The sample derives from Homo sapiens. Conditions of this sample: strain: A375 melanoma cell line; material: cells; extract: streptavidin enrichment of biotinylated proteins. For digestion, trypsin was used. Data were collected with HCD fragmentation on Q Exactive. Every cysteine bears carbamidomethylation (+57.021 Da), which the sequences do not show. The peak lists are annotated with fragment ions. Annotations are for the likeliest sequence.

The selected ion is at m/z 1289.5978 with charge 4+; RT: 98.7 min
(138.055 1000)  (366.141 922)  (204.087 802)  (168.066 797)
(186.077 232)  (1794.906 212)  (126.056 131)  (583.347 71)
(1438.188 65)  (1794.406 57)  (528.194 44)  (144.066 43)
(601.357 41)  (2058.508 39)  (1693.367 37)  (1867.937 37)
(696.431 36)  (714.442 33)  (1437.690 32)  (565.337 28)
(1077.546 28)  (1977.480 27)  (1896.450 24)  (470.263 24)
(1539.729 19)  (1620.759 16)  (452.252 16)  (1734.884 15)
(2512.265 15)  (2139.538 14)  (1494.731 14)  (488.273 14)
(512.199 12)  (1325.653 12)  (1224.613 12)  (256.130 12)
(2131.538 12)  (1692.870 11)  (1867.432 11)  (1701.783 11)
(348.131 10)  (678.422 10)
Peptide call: no confident match
Precursor neutral mass: 5154.362 Da